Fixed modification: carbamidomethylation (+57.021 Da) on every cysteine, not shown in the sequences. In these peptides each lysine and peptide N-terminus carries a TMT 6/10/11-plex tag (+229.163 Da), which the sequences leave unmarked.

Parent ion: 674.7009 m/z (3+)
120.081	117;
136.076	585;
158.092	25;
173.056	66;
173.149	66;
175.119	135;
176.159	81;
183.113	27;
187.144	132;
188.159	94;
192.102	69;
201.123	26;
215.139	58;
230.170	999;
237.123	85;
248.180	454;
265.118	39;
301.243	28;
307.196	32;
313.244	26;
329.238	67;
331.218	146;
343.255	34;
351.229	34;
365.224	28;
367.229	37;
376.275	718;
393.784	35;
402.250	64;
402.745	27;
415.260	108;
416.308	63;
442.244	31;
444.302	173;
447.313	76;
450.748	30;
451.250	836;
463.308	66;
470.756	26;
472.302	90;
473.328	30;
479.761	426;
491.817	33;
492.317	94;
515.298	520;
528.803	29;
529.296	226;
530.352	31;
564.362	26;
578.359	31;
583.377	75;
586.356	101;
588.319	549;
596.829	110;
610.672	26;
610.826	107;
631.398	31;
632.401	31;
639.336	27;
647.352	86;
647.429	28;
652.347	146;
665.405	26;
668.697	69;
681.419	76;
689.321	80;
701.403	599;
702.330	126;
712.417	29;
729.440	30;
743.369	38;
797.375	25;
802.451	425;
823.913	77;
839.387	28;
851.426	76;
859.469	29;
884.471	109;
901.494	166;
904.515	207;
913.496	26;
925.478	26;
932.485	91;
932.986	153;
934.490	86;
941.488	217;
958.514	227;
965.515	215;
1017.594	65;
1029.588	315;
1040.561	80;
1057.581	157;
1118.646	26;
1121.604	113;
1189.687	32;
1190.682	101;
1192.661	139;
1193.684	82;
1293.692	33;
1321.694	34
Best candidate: LRTEGDGVYTLN[Ammonia-loss]DK 70%
Measured neutral mass: 2021.081 Da
Fragment assignments: 376.275: y1; 588.319: y3; 701.403: y4; 802.451: y5; 965.515: y6; 1121.604: y8; 343.255: b1; 729.440: b4; 365.224: b4++; 901.494: b6; 451.250: b6++; 958.514: b7; 479.761: b7++; 1057.581: b8; 529.296: b8++; 610.826: b9++; 1321.694: b10; 823.913: b13++; 583.377: b3-NH3; 712.417: b4-NH3; 884.471: b6-NH3; 442.244: b6-H2O++; 941.488: b7-NH3; 470.756: b7-H2O++; 1040.561: b8-NH3; 652.347: b10-H2O++; 1029.588: a8; 1293.692: a10; 668.697: p-H2O+++; 173.056: int GD; 187.144: int TL-CO; 215.139: int TL; 237.123: int YT-CO; 265.118: int YT; 136.076: immonium Y; 230.170: intact tag

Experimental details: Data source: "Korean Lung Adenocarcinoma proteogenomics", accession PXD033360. Organism(s): Homo sapiens. Experimental condition: material: lung tissue; clinical group: never-smoker lung adenocarcinoma without EGFR or ALK alteration; extract: tryptic peptides, high-pH reversed-phase fraction, global proteome; fraction: 19. For digestion, trypsin was used. Mass spectrometer: Q Exactive. Fragmentation method: HCD.